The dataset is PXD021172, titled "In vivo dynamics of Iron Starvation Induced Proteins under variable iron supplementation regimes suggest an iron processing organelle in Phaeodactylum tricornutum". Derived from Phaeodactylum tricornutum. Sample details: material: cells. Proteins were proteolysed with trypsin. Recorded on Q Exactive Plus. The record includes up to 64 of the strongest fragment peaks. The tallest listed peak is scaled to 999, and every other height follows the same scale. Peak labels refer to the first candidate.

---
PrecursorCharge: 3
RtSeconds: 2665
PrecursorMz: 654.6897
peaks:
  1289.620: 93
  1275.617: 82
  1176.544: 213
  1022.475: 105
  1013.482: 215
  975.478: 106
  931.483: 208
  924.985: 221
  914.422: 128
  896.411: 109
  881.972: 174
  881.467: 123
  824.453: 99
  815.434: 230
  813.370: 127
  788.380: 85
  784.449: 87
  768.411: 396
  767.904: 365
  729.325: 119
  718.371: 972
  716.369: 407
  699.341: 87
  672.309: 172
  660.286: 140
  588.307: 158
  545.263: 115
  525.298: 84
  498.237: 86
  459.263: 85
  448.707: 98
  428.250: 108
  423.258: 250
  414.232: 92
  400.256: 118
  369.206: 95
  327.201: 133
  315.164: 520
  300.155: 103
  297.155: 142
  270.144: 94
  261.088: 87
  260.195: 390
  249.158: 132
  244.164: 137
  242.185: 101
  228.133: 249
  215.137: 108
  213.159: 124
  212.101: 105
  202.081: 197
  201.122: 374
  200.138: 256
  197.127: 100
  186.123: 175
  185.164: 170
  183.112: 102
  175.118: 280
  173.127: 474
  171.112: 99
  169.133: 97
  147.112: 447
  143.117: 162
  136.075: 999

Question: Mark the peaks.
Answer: 147.112 is y1; 260.195 is y2; 423.258 is y3; 718.371 is y12++; 767.904 is y13++; 824.453 is y14++; 881.467 is y15++; 924.985 is y16++; 201.122 is b2; 315.164 is b3; 428.250 is b4; 242.185 is y2-H2O; 815.434 is y14-H2O++; 183.112 is b2-H2O; 297.155 is b3-H2O; 173.127 is a2; 400.256 is a4; 169.133 is int. VP-CO; 185.164 is int. LV-CO; 197.127 is int. VP; 200.138 is int. NL-CO; 202.081 is int. SN; 213.159 is int. LV; 228.133 is int. NL; 327.201 is int. NLV; 414.232 is int. SNLV; 136.075 is imm(Y); 768.411 is y13++ isotope; 881.972 is y15++ isotope

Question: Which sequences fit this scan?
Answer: LSNLVPTREEAETVYLK
Probability correct: 0.99
Lower-ranked matches: none

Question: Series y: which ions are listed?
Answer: y1, y2, y3, y12, y13, y14, y15 and y16.